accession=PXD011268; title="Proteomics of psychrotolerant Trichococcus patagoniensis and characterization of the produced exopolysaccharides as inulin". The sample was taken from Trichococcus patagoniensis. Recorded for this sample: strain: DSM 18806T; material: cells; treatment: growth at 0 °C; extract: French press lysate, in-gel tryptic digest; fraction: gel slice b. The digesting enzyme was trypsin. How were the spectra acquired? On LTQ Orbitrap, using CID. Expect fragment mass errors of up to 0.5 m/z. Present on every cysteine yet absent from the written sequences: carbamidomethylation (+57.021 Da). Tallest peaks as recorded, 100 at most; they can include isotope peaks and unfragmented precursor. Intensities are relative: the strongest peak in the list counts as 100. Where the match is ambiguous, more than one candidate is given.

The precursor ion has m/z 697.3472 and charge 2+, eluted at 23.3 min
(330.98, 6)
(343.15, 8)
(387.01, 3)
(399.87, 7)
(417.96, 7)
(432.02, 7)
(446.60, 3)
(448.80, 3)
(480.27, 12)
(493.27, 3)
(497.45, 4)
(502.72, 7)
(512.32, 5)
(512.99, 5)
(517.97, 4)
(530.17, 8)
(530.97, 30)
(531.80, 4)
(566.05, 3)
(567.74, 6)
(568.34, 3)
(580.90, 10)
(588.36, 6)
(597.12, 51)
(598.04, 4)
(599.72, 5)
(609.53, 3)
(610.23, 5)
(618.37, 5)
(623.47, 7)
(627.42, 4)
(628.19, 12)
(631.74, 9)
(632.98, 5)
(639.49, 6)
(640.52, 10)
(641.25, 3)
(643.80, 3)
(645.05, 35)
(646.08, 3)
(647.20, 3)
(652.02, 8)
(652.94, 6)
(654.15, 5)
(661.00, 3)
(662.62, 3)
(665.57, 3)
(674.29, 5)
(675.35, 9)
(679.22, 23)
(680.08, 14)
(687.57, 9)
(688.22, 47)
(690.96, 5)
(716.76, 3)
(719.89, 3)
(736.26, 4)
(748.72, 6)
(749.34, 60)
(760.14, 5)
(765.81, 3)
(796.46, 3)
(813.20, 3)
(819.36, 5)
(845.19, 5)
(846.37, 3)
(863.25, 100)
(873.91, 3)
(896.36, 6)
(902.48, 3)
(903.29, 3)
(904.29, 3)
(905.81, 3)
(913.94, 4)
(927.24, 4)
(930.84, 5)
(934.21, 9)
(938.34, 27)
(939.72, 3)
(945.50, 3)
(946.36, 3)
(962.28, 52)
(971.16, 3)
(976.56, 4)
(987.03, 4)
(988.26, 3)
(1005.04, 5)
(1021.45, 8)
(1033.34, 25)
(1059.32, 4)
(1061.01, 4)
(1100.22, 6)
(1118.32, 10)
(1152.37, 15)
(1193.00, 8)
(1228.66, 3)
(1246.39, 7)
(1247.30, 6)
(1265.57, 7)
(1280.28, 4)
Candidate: ISCAVNPATGFEK
ID confidence: 0.99
Competing matches: none found
Modifications: only the fixed ones | Formula: C60H96N16O20S | Calculated mass: 1392.6708 Da | Precursor mass error: +6.5 ppm | Explained intensity: 54% | Backbone bonds with an ion: 10 of 12 | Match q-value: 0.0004 | Source protein: 2,4-dienoyl-CoA reductase-like NADH-dependent reductase (Old Yellow Enzyme family) (C8U37_11831, A0A2T5IEG9) | Position in protein: 360-372 | Residues whose order the peaks leave open: P7-A8, E12-K13
Peak annotations: 480.27 (y(4)); 580.90 (y(5) +T); 749.34 (y(7) +PA); 863.25 (y(8) +N); 962.28 (y(9) +V); 1033.34 (y(10) +A); 597.12 (y(11)(2+) +C); 640.52 (y(12)(2+) +S); 432.02 (b(4)); 530.97 (b(5) +V); 645.05 (b(6) +N); 813.20 (b(8) +PA); 971.16 (b(10) +TG); 1118.32 (b(11) +F); 845.19 (y(8)-H2O); 631.74 (y(12)-H2O(2+)); 343.15 (b(3)-H2O); 512.99 (b(5)-H2O); 628.19 (b(6)-NH3); 688.22 (parent-H2O(2+)); 531.80 (b(5)+i); 646.08 (b(6)+i); 846.37 (y(8)-H2O+i)